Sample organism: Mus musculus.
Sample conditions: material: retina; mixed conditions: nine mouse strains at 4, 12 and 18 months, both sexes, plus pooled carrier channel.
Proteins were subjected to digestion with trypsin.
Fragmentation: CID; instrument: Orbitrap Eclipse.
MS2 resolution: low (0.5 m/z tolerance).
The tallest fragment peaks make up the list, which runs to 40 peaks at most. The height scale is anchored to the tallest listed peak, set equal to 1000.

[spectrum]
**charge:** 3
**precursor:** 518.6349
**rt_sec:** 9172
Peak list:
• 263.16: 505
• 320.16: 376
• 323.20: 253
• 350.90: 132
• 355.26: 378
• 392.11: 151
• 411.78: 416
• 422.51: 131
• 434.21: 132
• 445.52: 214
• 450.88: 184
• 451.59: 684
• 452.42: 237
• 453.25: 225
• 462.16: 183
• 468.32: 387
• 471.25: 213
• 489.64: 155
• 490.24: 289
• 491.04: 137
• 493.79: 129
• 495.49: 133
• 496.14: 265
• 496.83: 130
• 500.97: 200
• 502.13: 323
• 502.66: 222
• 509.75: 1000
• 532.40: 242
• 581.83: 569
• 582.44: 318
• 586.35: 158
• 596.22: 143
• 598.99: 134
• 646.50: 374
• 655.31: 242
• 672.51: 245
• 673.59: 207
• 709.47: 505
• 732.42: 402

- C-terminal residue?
  Phenylalanine, i.e. F.

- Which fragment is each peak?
  263.16 = y2, 392.11 = y3, 732.42 = y6, 468.32 = b1, 596.22 = b2, 709.47 = b3, 532.40 = b6++, 581.83 = b7++, 646.50 = b8++

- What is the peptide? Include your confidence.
  * [TMTpro]-YQLLQLVEPF (0.99)

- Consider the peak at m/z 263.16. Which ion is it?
  m/z 263.16 is labelled y2, which refers to the last 2 residues (PF), charge 1+.